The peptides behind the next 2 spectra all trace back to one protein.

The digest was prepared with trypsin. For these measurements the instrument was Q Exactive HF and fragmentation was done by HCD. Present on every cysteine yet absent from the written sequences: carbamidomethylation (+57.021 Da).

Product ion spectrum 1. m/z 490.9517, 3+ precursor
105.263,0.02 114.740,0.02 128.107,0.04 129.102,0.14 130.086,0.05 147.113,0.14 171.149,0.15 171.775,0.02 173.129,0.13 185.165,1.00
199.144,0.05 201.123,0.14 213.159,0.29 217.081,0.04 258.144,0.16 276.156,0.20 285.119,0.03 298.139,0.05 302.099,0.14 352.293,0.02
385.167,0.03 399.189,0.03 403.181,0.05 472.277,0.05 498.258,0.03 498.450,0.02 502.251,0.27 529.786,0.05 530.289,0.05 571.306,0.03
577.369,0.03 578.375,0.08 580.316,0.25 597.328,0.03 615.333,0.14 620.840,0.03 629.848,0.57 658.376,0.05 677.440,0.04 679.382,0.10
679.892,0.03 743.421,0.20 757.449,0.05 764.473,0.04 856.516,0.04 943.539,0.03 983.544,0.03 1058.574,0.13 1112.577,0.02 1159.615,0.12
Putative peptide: LVVTDSIKLPEEK, 95%
Interpreted peaks: 129.10: y1-H2O, 130.09: y1-NH3, 147.11: y1, 171.15: int. VV-CO, 173.13: int. VT-CO, 185.17: a2, 199.14: int. VV, 201.12: int. VT, 213.16: b2, 217.08: int. TD, 258.14: y2-H2O, 276.16: y2, 403.18: int. VTDS, 472.28: y8++, 502.25: y4, 529.79: y9++, 530.29: y9++ M+1, 571.31: y10-H2O++, 580.32: y10++, 597.33: b6-H2O, 615.33: b6, 620.84: y11-H2O++, 629.85: y11++, 679.38: y12++, 743.42: y6, 856.52: b8, 943.54: y8, 1058.57: y9, 1159.62: y10

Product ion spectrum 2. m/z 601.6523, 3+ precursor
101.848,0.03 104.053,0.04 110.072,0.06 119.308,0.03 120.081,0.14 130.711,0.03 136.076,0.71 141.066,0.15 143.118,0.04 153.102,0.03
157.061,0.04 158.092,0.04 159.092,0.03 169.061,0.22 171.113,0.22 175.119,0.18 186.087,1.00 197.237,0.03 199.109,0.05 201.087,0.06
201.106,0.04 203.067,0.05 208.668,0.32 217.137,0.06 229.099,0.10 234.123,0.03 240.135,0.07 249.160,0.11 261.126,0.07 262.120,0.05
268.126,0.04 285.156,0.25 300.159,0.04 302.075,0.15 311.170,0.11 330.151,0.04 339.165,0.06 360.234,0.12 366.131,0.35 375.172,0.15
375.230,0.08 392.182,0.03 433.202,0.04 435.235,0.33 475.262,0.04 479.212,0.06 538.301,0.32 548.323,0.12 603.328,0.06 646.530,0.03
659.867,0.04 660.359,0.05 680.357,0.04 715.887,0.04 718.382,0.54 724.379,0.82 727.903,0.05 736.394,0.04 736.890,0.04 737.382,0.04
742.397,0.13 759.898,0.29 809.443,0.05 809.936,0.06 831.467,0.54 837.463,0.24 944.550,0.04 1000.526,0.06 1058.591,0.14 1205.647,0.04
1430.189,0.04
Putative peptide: ANVAEIM[Oxidation]NIIGSVDGKR, 99%
Interpreted peaks: 104.05: immonium M, 143.12: int. VA-CO, 158.09: a2, 169.06: b2-NH3, 171.11: int. VA, 175.12: y1, 186.09: b2, 201.09: int. AE, 261.13: int. IM[Oxidation], 268.13: b3-NH3, 285.16: b3, 339.17: b4-NH3, 360.23: y3, 375.17: int. IM[Oxidation]N, 475.26: y4, 603.33: y11++, 659.87: y12++, 718.38: y7, 724.38: y13++, 727.90: y14-CH4SO++, 759.90: y14++, 809.44: y15++, 831.47: y8, 944.55: y9, 1058.59: y10, 1205.65: y11

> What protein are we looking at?
Ribose-phosphate pyrophosphokinase (prs, A0A3Q8CSB6, Liquorilactobacillus hordei).

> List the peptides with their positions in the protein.
ANVAEIMNIIGSVDGKR (204-220), LVVTDSIKLPEEK (274-286).

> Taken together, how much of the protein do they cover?
The peptides cover 30 of the 324 residues, i.e. 9%.